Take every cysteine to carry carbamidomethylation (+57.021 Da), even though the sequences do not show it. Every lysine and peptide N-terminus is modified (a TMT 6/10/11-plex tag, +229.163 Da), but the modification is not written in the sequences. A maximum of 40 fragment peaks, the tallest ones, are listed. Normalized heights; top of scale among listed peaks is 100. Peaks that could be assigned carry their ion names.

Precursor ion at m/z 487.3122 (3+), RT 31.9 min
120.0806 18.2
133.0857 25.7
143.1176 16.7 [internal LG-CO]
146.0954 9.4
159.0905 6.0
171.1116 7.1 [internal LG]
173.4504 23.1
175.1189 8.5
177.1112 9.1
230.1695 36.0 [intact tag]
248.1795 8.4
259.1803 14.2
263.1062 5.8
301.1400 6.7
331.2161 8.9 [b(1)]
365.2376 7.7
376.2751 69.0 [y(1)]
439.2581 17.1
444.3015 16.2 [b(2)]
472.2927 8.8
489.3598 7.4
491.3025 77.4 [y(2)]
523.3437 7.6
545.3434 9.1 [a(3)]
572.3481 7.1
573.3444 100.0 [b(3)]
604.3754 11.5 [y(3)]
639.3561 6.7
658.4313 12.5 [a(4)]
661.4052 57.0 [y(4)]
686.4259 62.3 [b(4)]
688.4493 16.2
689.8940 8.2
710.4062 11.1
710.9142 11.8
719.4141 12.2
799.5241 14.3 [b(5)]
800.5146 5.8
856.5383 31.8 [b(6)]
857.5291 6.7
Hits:
- TLEILGIDK, 90%
Modified residues: only the fixed ones; Elemental formula: C61[13C]8H120N12[15N]2O19; Precursor mass error: +5.8 ppm; Backbone bonds with an ion: 8 of 8

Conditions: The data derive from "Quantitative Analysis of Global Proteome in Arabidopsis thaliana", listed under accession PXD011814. The specimen is from Arabidopsis thaliana. The sample: material: seedling. Digestion of the proteins employed trypsin. Instrument: Q Exactive, HCD.